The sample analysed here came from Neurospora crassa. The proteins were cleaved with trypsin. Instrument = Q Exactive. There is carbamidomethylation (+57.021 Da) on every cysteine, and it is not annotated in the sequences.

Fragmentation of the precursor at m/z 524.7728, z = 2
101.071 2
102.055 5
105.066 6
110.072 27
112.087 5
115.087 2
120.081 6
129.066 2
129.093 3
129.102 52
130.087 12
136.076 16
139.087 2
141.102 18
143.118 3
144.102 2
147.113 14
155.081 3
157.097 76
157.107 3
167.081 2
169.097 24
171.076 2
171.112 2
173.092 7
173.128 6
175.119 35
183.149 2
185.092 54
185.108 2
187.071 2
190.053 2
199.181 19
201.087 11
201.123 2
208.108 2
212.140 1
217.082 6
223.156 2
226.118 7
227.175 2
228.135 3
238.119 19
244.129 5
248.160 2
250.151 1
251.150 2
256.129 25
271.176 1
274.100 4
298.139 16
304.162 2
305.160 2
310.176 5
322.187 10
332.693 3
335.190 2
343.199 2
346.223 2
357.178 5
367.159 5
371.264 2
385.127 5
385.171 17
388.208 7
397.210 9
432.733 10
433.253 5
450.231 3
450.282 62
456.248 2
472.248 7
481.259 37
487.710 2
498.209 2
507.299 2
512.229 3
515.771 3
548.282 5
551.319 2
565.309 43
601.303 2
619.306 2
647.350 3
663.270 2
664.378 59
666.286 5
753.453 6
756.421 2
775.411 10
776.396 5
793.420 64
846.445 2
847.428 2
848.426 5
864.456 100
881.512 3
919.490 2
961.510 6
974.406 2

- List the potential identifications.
  SPAEVDKFR (very high, 99%)

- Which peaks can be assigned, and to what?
    175.119 y1
  322.187 y2
  450.282 y3
  565.309 y4
  664.378 y5
  332.693 y5 2+
  793.420 y6
  397.210 y6 2+
  864.456 y7
  432.733 y7 2+
  961.510 y8
  481.259 y8 2+
  185.092 b2
  256.129 b3
  385.171 b4
  157.107 y1-H2O
  305.160 y2-NH3
  433.253 y3-NH3
  548.282 y4-NH3
  647.350 y5-NH3
  775.411 y6-H2O
  776.396 y6-NH3
  388.208 y6-H2O 2+
  846.445 y7-H2O
  847.428 y7-NH3
  472.248 y8-H2O 2+
  167.081 b2-H2O
  238.119 b3-H2O
  367.159 b4-H2O
  157.097 a2
  228.135 a3
  357.178 a4
  515.771 p-H2O 2+
  141.102 int(PA-CO)
  169.097 int(PA)
  173.092 int(AE-CO)
  201.087 int(AE)
  244.129 int(DK)
  298.139 int(PAE)
  343.199 int(VDK)
  102.055 imm E
  112.087 imm R-NH3
  120.081 imm F

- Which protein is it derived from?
  ATP-dependent RNA helicase dbp2 (drh-1, Q7SBC6), residues 107 to 115.

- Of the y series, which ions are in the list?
  y1, y2, y3, y4, y5, y6, y7 and y8.